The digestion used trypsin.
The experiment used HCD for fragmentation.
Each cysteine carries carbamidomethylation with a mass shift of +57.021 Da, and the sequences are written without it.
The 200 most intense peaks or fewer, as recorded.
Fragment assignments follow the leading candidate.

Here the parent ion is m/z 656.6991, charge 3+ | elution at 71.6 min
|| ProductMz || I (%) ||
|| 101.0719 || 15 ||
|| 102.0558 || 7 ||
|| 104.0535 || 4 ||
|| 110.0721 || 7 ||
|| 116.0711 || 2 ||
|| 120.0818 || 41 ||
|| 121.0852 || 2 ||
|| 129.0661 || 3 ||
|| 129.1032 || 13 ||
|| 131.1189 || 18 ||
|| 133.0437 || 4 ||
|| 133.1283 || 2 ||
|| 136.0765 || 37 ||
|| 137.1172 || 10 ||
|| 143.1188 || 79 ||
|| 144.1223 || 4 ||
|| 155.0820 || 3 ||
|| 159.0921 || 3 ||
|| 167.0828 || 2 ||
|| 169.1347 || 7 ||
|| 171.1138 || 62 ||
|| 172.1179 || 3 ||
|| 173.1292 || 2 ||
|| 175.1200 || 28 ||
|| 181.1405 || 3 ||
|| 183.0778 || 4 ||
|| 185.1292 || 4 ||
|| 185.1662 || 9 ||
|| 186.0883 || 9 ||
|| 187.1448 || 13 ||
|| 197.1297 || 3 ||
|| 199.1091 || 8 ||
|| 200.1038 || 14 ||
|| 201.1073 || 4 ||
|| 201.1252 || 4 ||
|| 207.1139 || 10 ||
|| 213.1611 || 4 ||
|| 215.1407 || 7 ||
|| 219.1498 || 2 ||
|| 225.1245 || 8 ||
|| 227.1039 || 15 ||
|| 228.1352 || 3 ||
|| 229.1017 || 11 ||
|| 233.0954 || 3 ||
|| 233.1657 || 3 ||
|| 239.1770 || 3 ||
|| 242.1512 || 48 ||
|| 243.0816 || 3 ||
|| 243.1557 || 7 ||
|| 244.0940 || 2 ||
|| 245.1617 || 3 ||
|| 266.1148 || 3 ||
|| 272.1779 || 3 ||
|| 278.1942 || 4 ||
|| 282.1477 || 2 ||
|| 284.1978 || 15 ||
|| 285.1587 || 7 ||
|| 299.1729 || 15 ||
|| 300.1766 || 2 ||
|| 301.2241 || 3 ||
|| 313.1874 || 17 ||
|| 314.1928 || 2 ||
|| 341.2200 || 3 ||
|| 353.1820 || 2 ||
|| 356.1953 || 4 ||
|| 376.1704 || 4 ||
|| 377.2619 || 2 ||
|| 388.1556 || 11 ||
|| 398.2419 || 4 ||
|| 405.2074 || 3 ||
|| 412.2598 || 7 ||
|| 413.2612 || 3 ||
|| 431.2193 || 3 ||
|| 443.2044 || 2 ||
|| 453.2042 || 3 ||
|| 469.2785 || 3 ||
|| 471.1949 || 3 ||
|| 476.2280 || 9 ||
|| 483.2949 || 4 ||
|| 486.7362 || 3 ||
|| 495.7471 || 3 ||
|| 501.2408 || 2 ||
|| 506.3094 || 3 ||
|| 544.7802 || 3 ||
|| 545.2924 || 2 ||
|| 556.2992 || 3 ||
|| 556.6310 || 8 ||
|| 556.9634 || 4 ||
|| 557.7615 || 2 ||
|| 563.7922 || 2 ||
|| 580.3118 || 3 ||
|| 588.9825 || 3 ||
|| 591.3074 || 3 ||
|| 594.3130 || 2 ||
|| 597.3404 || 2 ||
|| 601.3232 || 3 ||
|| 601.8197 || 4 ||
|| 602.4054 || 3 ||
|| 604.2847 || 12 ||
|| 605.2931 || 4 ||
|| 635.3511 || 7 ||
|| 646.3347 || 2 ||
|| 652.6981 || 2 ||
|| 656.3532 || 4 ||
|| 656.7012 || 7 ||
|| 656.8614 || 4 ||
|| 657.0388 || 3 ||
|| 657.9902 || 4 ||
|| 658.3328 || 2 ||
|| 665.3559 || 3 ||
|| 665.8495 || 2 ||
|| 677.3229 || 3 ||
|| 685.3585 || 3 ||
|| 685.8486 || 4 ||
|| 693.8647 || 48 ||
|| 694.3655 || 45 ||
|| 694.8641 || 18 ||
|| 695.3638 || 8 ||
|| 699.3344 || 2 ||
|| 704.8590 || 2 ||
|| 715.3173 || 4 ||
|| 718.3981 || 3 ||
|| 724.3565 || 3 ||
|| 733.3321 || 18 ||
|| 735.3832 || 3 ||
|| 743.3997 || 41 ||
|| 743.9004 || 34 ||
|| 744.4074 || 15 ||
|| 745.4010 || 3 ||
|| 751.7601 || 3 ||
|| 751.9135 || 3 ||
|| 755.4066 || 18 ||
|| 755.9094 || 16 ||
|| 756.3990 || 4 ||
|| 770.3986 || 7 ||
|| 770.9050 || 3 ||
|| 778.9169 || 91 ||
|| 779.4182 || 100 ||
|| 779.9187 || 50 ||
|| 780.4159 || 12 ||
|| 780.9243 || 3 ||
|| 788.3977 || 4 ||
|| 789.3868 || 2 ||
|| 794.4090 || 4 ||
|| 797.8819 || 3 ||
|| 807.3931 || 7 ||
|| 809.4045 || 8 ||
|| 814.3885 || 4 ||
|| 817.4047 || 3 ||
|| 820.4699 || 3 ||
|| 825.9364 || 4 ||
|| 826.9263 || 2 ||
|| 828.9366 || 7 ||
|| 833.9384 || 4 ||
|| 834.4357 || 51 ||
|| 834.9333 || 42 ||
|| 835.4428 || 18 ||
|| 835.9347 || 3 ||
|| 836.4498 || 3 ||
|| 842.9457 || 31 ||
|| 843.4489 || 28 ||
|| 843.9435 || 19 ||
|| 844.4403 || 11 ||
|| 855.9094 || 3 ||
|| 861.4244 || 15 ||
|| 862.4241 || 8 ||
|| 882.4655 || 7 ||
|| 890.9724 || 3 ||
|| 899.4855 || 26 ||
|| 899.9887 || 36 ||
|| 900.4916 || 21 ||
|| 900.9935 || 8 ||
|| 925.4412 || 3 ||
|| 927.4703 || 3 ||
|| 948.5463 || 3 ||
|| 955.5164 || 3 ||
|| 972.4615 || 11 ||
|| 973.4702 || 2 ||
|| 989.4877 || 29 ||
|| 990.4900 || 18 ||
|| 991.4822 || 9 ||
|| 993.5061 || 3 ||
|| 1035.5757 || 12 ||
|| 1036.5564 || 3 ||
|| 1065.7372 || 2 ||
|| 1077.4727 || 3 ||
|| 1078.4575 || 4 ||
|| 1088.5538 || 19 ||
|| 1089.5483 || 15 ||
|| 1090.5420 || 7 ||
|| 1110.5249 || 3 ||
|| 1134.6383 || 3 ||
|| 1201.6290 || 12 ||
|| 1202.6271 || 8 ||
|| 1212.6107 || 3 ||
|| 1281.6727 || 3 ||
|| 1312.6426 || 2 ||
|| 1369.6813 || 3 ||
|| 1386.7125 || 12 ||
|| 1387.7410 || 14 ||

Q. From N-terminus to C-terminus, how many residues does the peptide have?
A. Length: 17 residues.

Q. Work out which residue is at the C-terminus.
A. Arginine (R).

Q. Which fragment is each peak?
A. 175.12 [y1 +R], 476.23 [y3 +WD], 604.28 [y4 +Q], 733.33 [y5 +E], 861.42 [y6 +K], 431.22 [y6²⁺], 989.49 [y7 +Q], 1088.55 [y8 +V], 544.78 [y8²⁺], 1201.63 [y9 +L], 601.32 [y9²⁺], 665.36 [y10²⁺ +Q], 1386.71 [y11 +G], 693.86 [y11²⁺], 743.40 [y12²⁺ +V], 778.92 [y13²⁺ +A], 842.95 [y14²⁺ +Q], 899.49 [y15²⁺ +L], 171.11 [b2 +AV], 284.20 [b3 +L], 412.26 [b4 +Q], 483.29 [b5 +A], 715.32 [y5-H2O], 972.46 [y7-NH3], 486.74 [y7-NH3²⁺], 1369.68 [y11-NH3], 685.36 [y11-NH3²⁺], 770.40 [y13-NH3²⁺], 833.94 [y14-H2O²⁺], 834.44 [y14-NH3²⁺], 890.97 [y15-NH3²⁺], 143.12 [a2], 656.70 [prec³⁺], 185.17 [internal-VL-CO], 186.09 [internal-GQ], 200.10 [internal-QA], 213.16 [internal-VL], 228.14 [internal-VQ], 242.15 [internal-LQ], 285.16 [internal-VGQ], 299.17 [internal-QAV], 313.19 [internal-LQA], 341.22 [internal-VLQ], 356.20 [internal-QAVG], 398.24 [internal-VGQL], 469.28 [internal-QLVQ], 101.07 [immonium Q], 102.06 [immonium E], 159.09 [immonium W], 144.12 [a2 iso1], 172.12 [b2 iso1], 201.11 [internal-QA iso1], 243.16 [internal-LQ iso1], 300.18 [internal-QAV iso1], 314.19 [internal-LQA iso1], 413.26 [b4 iso1], 601.82 [y9²⁺ iso1], 605.29 [y4 iso1], 657.04 [prec³⁺ iso1], 694.37 [y11²⁺ iso1], 694.86 [y11²⁺ iso2], 695.36 [y11²⁺ iso3], 743.90 [y12²⁺ iso1], 744.41 [y12²⁺ iso2], 770.91 [y13-NH3²⁺ iso1], 779.42 [y13²⁺ iso1], 779.92 [y13²⁺ iso2], 780.42 [y13²⁺ iso3], 834.93 [y14-NH3²⁺ iso1], 843.45 [y14²⁺ iso1], 843.94 [y14²⁺ iso2], 844.44 [y14²⁺ iso3], 862.42 [y6 iso1], 899.99 [y15²⁺ iso1], 900.49 [y15²⁺ iso2], 900.99 [y15²⁺ iso3], 973.47 [y7-NH3 iso1], 990.49 [y7 iso1], 1089.55 [y8 iso1], 1090.54 [y8 iso2], 1202.63 [y9 iso1]

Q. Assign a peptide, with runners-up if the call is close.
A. {"AVLQAVGQLVQKEQWDR": "99%"}

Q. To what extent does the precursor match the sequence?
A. The m/z should be 656.6936 in theory, so the error is +8.4 ppm.

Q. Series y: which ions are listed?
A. y1, y3, y4, y5, y6, y7, y8, y9, y10, y11, y12, y13, y14 and y15.

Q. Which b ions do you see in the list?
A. b2, b3, b4 and b5.

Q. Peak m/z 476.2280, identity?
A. Assignment for m/z 476.2280: y3, i.e. the last 3 residues (WDR), charge 1+.